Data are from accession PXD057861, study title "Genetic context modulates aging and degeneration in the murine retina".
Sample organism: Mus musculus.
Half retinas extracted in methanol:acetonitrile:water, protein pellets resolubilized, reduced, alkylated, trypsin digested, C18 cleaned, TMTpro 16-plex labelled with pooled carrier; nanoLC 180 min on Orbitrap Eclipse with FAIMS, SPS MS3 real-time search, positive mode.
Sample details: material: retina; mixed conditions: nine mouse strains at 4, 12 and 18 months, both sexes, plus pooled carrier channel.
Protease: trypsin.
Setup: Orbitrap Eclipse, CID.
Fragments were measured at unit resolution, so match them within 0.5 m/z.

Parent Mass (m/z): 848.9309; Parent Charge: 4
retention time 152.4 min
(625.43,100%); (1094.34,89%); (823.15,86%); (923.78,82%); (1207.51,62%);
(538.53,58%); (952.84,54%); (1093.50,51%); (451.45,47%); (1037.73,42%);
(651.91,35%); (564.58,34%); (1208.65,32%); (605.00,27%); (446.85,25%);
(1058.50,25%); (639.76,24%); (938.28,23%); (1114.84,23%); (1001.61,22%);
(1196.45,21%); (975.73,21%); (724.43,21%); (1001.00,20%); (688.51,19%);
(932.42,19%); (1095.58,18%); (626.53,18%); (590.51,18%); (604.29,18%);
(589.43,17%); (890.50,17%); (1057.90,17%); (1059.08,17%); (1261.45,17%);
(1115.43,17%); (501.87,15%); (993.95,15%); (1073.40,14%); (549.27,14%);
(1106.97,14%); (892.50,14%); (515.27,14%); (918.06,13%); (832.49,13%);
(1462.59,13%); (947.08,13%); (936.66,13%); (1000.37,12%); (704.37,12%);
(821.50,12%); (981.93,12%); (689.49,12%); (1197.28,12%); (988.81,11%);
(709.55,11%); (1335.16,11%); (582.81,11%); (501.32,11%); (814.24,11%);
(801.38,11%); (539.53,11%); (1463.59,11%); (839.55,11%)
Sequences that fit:
1. (tmtpro)-LMSANASDLPLNIEC(cam)FMNDLDVSSK(tmtpro) (confident)
Mods: a TMTpro tag on the N-terminus, carbamidomethylation on C15 and a TMTpro tag on K25; Elemental formula: C133[13C]14H240N32[15N]4O48S3; Precursor mass error: -0.4 ppm; Intensity explained: 38%; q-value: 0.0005
Peaks accounted for: 451.45 is y1, 538.53 is y2, 625.43 is y3, 724.43 is y4, 839.55 is y5, 952.84 is y6, 988.81 is y14(2+), 1093.50 is y16(2+), 549.27 is b2, 821.50 is b5, 892.50 is b6, 823.15 is b13(2+), 1106.97 is b17(2+), 814.24 is b13-18(2+), 1207.51 is y18(2+) or b9, 539.53 is y2 iso1, 626.53 is y3 iso1